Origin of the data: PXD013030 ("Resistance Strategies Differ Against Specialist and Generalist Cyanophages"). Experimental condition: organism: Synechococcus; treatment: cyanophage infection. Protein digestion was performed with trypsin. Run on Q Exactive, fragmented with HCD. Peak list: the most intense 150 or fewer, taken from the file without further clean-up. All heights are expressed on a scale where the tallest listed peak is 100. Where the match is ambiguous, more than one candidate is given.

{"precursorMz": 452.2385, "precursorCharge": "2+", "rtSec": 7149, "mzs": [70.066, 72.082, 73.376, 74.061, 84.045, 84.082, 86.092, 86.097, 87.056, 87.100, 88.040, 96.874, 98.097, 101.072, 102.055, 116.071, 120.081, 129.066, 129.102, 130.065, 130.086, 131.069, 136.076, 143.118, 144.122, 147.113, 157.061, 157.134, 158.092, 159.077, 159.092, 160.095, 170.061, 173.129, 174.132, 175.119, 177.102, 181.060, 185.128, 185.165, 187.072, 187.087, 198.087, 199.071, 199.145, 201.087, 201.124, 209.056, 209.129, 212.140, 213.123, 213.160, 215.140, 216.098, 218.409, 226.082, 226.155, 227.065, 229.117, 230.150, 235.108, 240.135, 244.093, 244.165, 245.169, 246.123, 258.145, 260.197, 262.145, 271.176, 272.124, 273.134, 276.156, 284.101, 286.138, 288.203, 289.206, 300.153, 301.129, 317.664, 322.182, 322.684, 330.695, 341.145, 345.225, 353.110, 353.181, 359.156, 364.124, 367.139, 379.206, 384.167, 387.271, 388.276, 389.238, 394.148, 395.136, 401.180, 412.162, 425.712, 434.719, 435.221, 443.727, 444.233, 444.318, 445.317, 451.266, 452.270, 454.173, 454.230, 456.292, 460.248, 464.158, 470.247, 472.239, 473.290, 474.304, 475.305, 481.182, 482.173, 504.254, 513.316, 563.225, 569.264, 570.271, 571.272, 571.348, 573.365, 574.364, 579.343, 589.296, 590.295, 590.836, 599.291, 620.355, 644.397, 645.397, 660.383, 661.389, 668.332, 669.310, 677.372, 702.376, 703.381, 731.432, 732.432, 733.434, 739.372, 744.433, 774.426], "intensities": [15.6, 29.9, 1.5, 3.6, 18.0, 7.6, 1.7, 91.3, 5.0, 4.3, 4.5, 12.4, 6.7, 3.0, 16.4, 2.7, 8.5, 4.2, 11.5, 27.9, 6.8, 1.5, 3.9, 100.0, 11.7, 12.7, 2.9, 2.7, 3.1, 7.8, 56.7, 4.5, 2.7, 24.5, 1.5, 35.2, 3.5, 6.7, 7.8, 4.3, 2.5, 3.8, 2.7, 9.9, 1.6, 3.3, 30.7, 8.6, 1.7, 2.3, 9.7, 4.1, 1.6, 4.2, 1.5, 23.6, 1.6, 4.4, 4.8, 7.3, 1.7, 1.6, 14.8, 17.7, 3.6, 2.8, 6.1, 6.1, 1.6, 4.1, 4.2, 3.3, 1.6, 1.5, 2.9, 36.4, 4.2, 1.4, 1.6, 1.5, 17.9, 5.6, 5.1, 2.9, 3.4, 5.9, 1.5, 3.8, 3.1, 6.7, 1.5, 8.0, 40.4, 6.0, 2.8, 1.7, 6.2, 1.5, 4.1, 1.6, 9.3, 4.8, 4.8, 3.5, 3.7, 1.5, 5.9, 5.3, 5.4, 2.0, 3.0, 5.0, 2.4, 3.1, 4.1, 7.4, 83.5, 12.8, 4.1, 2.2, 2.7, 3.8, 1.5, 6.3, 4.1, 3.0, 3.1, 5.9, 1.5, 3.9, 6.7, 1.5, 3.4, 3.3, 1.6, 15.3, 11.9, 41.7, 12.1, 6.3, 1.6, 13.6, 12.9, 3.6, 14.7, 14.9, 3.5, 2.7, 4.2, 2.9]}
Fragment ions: 175.119 y1, 288.203 y2, 387.271 y3, 474.304 y4, 660.383 y5, 330.695 y5^2, 774.426 y6, 244.093 b2, 158.092 y1-NH3, 271.176 y2-NH3, 456.292 y4-H2O, 322.182 y5-NH3^2, 379.206 y6-NH3^2, 226.082 b2-H2O, 227.065 b2-NH3, 412.162 b3-H2O, 102.055 a1, 216.098 a2, 443.727 p-NH3^2, 185.165 internal VL-CO, 213.160 internal VL, 273.134 internal NW-CO, 301.129 internal NW, 72.082 imm(V), 84.045 imm(E-H2O), 86.097 imm(L/I), 87.056 imm(N), 159.092 imm(W), 87.100 imm(L/I) iso1, 160.095 imm(W) iso1, 289.206 y2 iso1, 322.684 y5-NH3^2 iso1, 388.276 y3 iso1, 475.305 y4 iso1, 661.389 y5 iso1
Peptide call: ENWSVLR (near certain, 99%)
Modified residues: none | Chemical formula: C40H62N12O12 | Intensity explained: 45%
Likely co-fragmented peptide: RAQNELADLVVK, 3+, precursor 452.59. Ions: 147.113 y1, 470.247 b4, 573.365 y5, 599.291 b5, 644.397 y6